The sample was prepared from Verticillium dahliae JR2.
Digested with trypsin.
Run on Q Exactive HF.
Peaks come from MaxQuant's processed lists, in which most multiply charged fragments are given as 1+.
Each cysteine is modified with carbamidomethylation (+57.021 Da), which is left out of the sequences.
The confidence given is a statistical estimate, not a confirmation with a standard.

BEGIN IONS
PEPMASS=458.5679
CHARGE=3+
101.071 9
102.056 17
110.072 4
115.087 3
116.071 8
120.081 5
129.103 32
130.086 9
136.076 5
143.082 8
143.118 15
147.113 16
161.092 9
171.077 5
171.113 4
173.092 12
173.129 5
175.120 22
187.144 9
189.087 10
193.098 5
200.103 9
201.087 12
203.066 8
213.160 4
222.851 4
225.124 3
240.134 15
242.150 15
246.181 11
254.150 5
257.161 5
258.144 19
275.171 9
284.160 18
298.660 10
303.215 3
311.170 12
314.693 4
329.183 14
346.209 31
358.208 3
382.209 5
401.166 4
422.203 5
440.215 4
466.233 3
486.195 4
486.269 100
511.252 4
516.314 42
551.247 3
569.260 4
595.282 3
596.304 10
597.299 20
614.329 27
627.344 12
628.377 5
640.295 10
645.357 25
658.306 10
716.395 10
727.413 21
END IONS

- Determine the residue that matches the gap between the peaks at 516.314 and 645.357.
  Observed difference: 129.043. Matching residue: glutamate (E). Residue mass: 129.043.

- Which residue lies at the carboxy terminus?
  K (lysine).

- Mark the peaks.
  147.113 -> y1, 275.171 -> y2, 346.209 -> y3, 516.314 -> y5, 645.357 -> y6, 716.395 -> y7, 258.144 -> b2, 329.183 -> b3, 658.306 -> b6, 129.103 -> y1-H2O, 130.086 -> y1-NH3, 257.161 -> y2-H2O, 627.344 -> y6-H2O, 240.134 -> b2-H2O, 311.170 -> b3-H2O, 440.215 -> b4-H2O, 569.260 -> b5-H2O, 640.295 -> b6-H2O, 102.056 -> a1, 242.150 -> int GIA, 401.166 -> int AEEA, 101.071 -> imm. Q

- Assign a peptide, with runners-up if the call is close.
  EKAEEAAEGIAQK (confidence 0.99)

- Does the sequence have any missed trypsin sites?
  Yes: after K2 (1 in all).